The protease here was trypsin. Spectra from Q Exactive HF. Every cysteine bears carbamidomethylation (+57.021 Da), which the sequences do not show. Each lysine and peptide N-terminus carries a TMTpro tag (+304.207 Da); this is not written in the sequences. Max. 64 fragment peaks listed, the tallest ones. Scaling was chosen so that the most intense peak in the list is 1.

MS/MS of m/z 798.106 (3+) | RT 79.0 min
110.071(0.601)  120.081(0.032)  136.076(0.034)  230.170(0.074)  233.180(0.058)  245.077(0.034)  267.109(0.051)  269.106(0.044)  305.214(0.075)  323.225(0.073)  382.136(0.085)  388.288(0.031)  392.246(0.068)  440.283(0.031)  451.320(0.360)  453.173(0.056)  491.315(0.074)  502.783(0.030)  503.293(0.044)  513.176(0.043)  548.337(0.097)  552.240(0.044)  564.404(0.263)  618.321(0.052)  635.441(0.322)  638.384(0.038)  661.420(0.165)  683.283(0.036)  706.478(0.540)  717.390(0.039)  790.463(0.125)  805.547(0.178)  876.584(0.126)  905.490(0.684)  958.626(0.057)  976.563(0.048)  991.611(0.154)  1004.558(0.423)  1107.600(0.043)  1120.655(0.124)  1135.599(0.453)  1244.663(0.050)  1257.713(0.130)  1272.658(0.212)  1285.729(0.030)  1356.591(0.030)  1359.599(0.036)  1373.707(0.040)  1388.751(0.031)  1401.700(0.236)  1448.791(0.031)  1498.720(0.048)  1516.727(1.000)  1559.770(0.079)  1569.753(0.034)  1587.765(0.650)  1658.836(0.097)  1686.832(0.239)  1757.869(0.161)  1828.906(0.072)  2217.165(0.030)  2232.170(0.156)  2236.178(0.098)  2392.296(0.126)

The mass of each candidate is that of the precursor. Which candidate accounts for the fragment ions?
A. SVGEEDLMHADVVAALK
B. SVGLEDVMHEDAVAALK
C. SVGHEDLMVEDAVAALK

Answer B: SVGLEDVMHEDAVAALK.

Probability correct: 0.99
Annotation:
y1 +K 451.320
y2 +L 564.404
y3 +A 635.441
y4 +A 706.478
y5 +V 805.547
y6 +A 876.584
y7 +D 991.611
y8 +E 1120.655
y9 +H 1257.713
y10 +M 1388.751
b1 +S 392.246
b2 +V 491.315
b3 +G 548.337
b4 +L 661.420
b5 +E 790.463
b6 +D 905.490
b7 +V 1004.558
b8 +M 1135.599
b9 +H 1272.658
b10 +E 1401.700
b11 +D 1516.727
b12 +A 1587.765
b13 +V 1686.832
b14 +A 1757.869
b15 +A 1828.906
b11-H2O 1498.720
b12-H2O 1569.753
a7 976.563
a8 1107.600
a9 1244.663
a10 1373.707
a12 1559.770
a13 1658.836
prec 2392.296
ED internal 245.077
HE internal 267.109
MH internal 269.106
HED internal 382.136
HEDA internal 453.173
MHED internal 513.176
H immonium 110.071
intact tag 305.214